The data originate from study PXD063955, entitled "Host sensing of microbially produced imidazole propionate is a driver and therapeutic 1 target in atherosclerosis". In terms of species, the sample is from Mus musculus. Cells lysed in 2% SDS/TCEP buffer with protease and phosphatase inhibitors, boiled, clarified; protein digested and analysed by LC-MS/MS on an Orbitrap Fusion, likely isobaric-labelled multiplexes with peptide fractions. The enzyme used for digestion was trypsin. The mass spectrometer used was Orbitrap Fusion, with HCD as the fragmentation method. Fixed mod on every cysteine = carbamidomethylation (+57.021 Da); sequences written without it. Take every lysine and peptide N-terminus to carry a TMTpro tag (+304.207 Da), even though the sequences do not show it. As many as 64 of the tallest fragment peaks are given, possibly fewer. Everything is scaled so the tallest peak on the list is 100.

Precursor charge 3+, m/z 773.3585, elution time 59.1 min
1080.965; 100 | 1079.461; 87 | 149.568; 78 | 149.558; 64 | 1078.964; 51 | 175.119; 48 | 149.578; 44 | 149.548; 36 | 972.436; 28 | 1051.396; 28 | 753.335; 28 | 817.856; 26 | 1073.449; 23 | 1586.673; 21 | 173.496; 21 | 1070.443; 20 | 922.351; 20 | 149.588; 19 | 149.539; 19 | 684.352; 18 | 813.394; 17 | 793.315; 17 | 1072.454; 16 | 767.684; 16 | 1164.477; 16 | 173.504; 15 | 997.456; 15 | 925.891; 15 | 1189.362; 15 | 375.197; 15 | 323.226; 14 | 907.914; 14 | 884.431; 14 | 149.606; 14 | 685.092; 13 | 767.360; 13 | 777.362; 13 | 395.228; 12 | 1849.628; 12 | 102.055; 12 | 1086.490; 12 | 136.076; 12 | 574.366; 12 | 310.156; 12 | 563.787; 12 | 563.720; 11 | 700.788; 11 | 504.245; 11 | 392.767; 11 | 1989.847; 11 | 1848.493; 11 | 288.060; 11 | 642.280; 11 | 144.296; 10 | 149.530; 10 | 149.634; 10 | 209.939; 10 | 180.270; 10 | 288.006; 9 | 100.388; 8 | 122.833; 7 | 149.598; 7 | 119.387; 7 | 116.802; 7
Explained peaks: {"175.119": "y1", "972.436": "b13 2+", "1051.396": "y8", "753.335": "y12 2+", "817.856": "y13 2+", "922.351": "y7", "684.352": "b3", "813.394": "b4", "793.315": "y6", "767.684": "p-NH3 3+", "1164.477": "y9", "925.891": "y15 2+", "375.197": "y3", "907.914": "b12 2+", "884.431": "b5", "767.360": "p-H2O 3+", "102.055": "Imm-E", "136.076": "Imm-Y", "504.245": "y4"}
Plausible peptides:
1. YSEEANRIEECEQ[+0.9840]AER (confidence 0.99)
Modifications: deamidation on Q13
Chemical formula: C88[13C]7H149N25[15N]2O38S
Precursor error: +3.6 ppm
Matched intensity: 28%
Cleavages seen: 11 of 15
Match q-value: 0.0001
Source protein: ERO1-like protein alpha (Ero1a, Q8R180)
Protein positions: 120-135
Measured neutral mass: 2317.054 Da
Order taken from the database: S2-E3, N6-R7, C11-E12, A14-E15